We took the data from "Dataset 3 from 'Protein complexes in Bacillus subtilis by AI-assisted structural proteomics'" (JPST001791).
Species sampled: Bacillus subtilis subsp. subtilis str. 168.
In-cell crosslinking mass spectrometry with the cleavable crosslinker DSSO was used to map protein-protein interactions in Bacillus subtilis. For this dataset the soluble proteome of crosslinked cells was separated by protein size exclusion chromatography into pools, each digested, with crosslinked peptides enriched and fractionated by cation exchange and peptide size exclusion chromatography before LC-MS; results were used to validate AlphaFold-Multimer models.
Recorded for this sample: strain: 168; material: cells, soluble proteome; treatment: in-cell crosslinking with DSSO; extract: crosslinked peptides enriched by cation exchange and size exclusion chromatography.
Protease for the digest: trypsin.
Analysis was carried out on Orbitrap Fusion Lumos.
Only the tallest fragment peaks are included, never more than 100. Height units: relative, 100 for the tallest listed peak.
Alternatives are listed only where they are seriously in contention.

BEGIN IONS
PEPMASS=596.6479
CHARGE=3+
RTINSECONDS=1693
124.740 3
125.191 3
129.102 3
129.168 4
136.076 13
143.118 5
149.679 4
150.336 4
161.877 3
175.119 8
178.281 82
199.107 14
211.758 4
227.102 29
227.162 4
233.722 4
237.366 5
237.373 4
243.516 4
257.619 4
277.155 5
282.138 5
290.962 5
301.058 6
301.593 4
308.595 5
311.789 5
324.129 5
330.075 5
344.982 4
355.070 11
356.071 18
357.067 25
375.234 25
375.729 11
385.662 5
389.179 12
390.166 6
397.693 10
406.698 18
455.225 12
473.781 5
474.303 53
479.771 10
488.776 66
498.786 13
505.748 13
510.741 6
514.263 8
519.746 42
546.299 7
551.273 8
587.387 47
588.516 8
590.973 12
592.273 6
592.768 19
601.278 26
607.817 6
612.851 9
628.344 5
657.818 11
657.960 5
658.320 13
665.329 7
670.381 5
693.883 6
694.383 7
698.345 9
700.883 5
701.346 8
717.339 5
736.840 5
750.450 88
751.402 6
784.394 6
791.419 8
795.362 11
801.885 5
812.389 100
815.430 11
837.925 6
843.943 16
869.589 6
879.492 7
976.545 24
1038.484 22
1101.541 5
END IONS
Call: IERDPSNPEYIVTVR
Est. probability: 99%
Calculated monoisotopic mass: 1786.9214 Da; Share of listed intensity explained: 63%; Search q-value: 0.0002; Taxon: Bacillus subtilis; Neutral mass: 1786.922 Da; Residues the ladder does not order: E2-D4, P5-S6, T13-V14
Annotation: 175.119 y(1) +R, 375.234 y(3) +TV, 474.303 y(4) +V, 587.387 y(5) +I, 750.450 y(6) +Y, 375.729 y(6)^2+, 879.492 y(7) +E, 976.545 y(8) +P, 488.776 y(8)^2+, 837.925 y(14)^2+, 514.263 b(4), 698.345 b(6) +PS, 812.389 b(7) +N, 406.698 b(7)^2+, 455.225 b(8)^2+ +P, 1038.484 b(9) +E, 519.746 b(9)^2+, 601.278 b(10)^2+ +Y, 657.818 b(11)^2+ +I, 479.771 y(8)-H2O^2+, 795.362 b(7)-NH3, 397.693 b(7)-H2O^2+, 510.741 b(9)-H2O^2+, 592.273 b(10)-H2O^2+, 592.768 b(10)-NH3^2+, 784.394 a(7), 590.973 prec-NH3^3+, 199.107 PE-CO internal, 227.102 PE internal, 277.155 YI internal, 390.166 PEY internal, 136.076 immonium Y, 658.320 b(11)^2+ iso1